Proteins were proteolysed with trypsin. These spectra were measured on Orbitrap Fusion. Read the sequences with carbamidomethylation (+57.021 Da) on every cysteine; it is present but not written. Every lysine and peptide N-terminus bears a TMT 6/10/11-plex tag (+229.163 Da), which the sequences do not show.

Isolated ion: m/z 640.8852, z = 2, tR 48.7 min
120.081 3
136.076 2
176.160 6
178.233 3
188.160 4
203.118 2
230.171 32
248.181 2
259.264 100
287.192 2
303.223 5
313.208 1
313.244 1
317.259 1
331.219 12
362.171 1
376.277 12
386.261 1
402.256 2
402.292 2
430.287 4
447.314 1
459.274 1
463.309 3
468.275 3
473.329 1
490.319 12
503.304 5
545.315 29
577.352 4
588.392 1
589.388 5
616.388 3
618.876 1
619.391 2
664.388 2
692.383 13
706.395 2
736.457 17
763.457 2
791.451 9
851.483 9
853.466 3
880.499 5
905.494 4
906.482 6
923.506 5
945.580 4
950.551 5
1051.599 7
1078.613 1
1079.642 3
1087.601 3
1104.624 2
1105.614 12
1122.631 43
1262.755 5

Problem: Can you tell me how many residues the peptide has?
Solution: 7 residues in total.

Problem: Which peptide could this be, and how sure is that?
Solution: TVDFVNK
Probability: 99%
Also possible: none in contention

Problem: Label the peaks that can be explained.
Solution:
120.081	imm(F)
230.171	intact tag
303.223	a1
331.219	b1
362.171	int VDF
376.277	y1
402.292	a2
430.287	b2
490.319	y2
545.315	b3
589.388	y3
664.388	a4
692.383	b4
736.457	y4
763.457	a5
791.451	b5
851.483	y5
905.494	b6
950.551	y6